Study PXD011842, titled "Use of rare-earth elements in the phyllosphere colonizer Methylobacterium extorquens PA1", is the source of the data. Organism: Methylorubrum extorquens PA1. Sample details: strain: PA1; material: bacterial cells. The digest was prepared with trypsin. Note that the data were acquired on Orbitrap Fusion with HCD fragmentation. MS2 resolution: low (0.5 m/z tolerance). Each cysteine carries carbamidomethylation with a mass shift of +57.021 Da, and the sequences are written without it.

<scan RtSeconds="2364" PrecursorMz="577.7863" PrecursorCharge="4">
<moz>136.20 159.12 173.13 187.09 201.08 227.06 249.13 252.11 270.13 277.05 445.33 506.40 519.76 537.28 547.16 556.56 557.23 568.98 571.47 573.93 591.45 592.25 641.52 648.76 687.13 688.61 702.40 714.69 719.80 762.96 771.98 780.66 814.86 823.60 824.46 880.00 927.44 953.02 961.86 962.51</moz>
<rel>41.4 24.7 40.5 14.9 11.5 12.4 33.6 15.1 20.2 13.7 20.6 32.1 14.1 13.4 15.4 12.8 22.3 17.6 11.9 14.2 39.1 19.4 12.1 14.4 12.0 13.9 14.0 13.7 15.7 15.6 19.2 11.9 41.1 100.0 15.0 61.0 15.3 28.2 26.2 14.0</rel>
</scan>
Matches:
* LSSVYLSNTNHEEDQPPHLK (high)
Formula: C100H154N28O35
Calculated monoisotopic mass: 2307.1131 Da
Error: +1.3 ppm
Bond coverage: 5 of 19
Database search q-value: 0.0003
Order taken from the database: L1-S2, S3-V4, S7-Q15, P16-K20
Ion assignments:
823.60,y(14)++
880.00,y(15)++
136.20,imm. Y
173.13,a(2)+
591.45,y(5)+
961.86,y(16)++
270.13,b(3)-H2O+
702.40,y(6)-NH3+
641.52,y(16)+++
201.08,b(2)+